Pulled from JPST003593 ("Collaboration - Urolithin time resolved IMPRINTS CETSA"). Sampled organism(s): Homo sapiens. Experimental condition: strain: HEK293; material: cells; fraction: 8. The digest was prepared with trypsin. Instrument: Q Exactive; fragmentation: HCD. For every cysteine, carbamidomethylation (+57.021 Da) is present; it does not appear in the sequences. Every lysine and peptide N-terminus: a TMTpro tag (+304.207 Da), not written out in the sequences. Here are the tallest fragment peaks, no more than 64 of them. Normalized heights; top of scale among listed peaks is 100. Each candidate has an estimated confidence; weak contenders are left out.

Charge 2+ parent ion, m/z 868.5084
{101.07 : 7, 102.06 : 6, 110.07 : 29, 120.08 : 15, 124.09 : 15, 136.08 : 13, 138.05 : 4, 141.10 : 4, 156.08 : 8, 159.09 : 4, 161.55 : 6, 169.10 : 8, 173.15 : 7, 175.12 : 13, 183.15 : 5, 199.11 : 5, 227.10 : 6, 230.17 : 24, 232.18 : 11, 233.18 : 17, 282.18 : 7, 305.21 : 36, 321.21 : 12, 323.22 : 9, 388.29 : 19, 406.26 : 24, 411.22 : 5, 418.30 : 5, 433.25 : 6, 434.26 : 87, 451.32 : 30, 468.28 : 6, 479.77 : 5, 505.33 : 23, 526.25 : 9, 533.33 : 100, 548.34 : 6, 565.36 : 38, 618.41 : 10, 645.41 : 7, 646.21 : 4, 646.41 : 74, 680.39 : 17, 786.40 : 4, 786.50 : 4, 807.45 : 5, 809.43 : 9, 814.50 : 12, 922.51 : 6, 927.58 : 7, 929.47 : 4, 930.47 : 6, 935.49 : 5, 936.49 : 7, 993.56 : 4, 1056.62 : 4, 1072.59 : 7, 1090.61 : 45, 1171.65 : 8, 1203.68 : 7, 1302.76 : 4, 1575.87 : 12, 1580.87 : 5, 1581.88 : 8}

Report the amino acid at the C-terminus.
Lysine (K).

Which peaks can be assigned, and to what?
immonium E 102.06
internal-PA-CO 141.10
internal-PA 169.10
internal-LPA 282.18
cleaved tag 305.21
a1 406.26
internal-PALE 411.22
b1 434.26
y1 451.32
a2 505.33
internal-PALEN(deam) 526.25
b2 533.33
y2-NH3 548.34
y2 565.36
a3 618.41
b3 646.41
y3 680.39
a5 786.50
y4 809.43
b5 814.50
y5 922.51
b6 927.58
y6 993.56
b7 1056.62
y7-H2O 1072.59
y7 1090.61
b8 1171.65
y8 1203.68
y9 1302.76

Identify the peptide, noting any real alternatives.
EVLPALEN(deam)NK [almost certain, 99%]

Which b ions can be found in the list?
b1, b2, b3, b5, b6, b7 and b8.